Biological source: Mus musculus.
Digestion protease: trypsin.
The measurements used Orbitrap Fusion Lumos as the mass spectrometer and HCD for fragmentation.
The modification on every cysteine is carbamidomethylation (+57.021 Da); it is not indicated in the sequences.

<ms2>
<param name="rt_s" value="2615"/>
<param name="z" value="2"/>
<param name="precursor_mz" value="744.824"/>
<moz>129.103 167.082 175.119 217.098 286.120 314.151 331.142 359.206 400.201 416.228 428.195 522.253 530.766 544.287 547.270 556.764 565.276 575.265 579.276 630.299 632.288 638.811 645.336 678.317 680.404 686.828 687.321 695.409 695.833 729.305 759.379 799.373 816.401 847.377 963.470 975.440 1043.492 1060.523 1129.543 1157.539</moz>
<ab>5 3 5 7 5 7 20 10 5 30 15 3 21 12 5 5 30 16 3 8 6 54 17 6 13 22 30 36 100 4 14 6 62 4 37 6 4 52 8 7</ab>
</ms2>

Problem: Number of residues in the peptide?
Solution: Length: 14 residues.

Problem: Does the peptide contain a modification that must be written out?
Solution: Yes, the peptide bears phosphorylation on S4.

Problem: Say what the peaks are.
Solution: 175.12 is y1 +R; 359.21 is y3 +PS; 416.23 is y4 +G; 544.29 is y5 +Q; 645.34 is y6 +T; 759.38 is y7 +N; 816.40 is y8 +G; 963.47 is y9 +F; 1060.52 is y10 +P; 530.77 is y10++; 799.37 is y8-NH3; 1043.49 is y10-NH3; 522.25 is y10-NH3++; 1129.54 is y11-H3PO4; 565.28 is y11-H3PO4++; 638.81 is y12-H3PO4++; 331.14 is b4-H3PO4; 428.20 is b5-H3PO4; 575.27 is b6-H3PO4; 632.29 is b7-H3PO4; 847.38 is b9-H3PO4; 975.44 is b10-H3PO4; 695.83 is parent-H3PO4++

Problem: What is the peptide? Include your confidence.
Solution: GGFS(ph)PFGNTQGPSR [0.99]

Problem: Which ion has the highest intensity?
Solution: m/z 695.833 is assigned as parent-H3PO4++, that is, the whole peptide after loss of phosphoric acid.

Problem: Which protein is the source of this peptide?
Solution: Rab3 GTPase-activating protein non-catalytic subunit (Rab3gap2, Q8BMG7), residues 445 to 458.

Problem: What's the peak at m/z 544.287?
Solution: mz=544.287; ion=y5; description=the last 5 residues (QGPSR), charge 1+